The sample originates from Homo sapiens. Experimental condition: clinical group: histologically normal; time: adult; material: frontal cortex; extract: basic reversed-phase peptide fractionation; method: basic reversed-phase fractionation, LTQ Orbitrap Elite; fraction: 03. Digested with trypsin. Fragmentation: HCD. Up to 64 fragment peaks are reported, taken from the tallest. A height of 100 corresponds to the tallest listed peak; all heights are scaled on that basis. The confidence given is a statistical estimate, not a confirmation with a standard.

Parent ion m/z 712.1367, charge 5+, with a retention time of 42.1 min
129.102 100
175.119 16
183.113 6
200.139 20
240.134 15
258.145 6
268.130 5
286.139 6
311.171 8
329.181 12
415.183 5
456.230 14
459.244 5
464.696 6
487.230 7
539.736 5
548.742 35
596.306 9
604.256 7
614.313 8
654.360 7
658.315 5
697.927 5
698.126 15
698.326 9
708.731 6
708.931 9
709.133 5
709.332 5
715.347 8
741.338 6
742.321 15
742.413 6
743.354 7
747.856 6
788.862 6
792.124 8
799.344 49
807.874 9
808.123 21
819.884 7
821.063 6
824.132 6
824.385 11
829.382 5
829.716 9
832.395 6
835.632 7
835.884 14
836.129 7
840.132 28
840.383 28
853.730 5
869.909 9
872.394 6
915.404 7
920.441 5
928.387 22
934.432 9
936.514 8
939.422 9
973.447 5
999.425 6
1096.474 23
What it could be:
1. AKEGVEKAEETEQM(ox)IEKEAGKEPAEGGGGDGSHR | high
Theoretical neutral mass: 3555.6383 Da
Precursor mass error: +2.5 ppm
Cleavages seen: 20 of 33
From protein: Synaptic vesicle membrane protein VAT-1 homolog-like (VAT1L, Q9HCJ6)
Protein's organism: Homo sapiens
Observed mass: 3555.647 Da
Residues the ladder does not order: G4-E6, T11-Q13, K17-E18, A19-E22, G27-D30, G31-H33
Peak identities: 175.12 is y1+ | 456.23 is y4+ | 742.32 is y8+ | 799.34 is y9+ | 928.39 is y10+ | 464.70 is y10++ | 999.43 is y11+ | 1096.47 is y12+ | 548.74 is y12++ | 741.34 is y16++ | 869.91 is y18++ | 934.43 is y19++ | 829.38 is y24+++ | 872.39 is y25+++ | 915.40 is y26+++ | 697.93 is y33^5 | 200.14 is b2+ | 329.18 is b3+ | 614.31 is b6+ | 742.41 is b7+ | 715.35 is b13++ | 788.86 is b14++ | 821.06 is b22+++ | 539.74 is y12-H2O++ | 604.26 is y13-H2O++ | 183.11 is b2-NH3+ | 311.17 is b3-H2O+ | 596.31 is b6-H2O+ | 708.73 is prec-NH3^5 | 240.13 is int. KE-H2O | 258.15 is int. KE | 268.13 is int. EGV-H2O | 286.14 is int. EGV | 415.18 is int. EGVE | 698.13 is y33^5 13C | 698.33 is y33^5 13C2 | 708.93 is prec-NH3^5 13C | 709.13 is prec-NH3^5 13C2 | 709.33 is prec-NH3^5 13C3 | 829.72 is y24+++ 13C